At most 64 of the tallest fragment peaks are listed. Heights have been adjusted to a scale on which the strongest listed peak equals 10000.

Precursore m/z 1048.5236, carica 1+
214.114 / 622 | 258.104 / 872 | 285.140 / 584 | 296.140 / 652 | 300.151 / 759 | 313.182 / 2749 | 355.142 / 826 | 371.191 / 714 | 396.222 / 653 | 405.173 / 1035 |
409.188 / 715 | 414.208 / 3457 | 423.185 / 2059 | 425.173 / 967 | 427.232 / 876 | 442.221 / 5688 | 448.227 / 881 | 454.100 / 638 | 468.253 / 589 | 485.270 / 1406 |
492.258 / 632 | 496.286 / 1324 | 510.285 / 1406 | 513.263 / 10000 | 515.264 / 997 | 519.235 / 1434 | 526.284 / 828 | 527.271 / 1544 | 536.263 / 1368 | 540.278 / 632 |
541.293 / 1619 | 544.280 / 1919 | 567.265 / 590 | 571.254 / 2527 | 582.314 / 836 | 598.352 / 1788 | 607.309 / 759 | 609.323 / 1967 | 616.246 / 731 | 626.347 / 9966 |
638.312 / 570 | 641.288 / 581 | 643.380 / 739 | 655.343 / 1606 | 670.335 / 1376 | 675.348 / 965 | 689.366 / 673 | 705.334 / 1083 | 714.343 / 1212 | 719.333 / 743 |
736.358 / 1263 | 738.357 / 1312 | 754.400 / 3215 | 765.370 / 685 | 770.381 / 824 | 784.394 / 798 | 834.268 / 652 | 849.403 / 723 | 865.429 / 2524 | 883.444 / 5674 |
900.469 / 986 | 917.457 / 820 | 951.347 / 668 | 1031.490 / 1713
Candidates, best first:
  NVVEALQEF 99%
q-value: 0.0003; From protein: LIX1-like protein (LIX1L, Q8IVB5); Location: 99-107; Species: Homo sapiens; Order taken from the database: N1-V2
Marked peaks: 513.263 b5+, 626.347 b6+, 442.221 b4+, 883.444 b8+, 754.400 b7+, 313.182 b3+, 865.429 b8-H2O+, 423.185 y3+, 609.323 b6-NH3+, 598.352 a6+, 1031.490 precursor-NH3+, 519.235 y4-NH3+, 485.270 a5+, 536.263 y4+, 736.358 y6+, 405.173 y3-H2O+, 258.104 int(QE), 917.457 y8-NH3+, 300.151 int(VEA), 607.309 y5+, 719.333 y6-NH3+, 371.191 int(LQE), 214.114 b2+

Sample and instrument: Biological source: Homo sapiens. The spectra come from peptides that were not subjected to protease digestion. The instrument was Bruker Daltonics timsTOF series.